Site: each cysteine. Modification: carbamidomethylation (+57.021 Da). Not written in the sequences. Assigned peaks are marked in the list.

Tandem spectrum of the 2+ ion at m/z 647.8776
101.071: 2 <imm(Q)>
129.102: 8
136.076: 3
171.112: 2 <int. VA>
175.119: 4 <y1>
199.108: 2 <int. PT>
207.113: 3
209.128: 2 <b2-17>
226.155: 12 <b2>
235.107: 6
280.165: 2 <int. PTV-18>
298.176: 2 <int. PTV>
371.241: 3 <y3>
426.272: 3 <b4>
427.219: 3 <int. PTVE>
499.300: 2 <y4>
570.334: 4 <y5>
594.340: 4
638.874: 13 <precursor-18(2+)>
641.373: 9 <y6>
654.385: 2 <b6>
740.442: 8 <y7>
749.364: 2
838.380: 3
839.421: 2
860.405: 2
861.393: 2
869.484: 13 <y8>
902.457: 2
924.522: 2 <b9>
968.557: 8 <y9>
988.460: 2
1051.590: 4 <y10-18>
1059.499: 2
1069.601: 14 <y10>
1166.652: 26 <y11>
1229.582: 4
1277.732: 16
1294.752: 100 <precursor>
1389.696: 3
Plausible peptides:
  KPTVEVAAQPVR [confident]
Molecular formula: C57H99N17O17
Explained intensity: 79%
Bonds covered: 10 of 11
Measured neutral mass: 1293.741 Da
Order taken from the database: P10-V11

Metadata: The sample was obtained from Arabidopsis thaliana. Experimental condition: strain: Col-0; material: root; treatment: biotin 150 µM, 1 h; extract: streptavidin pull-down of biotinylated proteins. Proteins were digested with trypsin. Note that the instrument was Q Exactive HF. Fragment m/z values are singly charged equivalents where a charge could be assigned, and as recorded otherwise.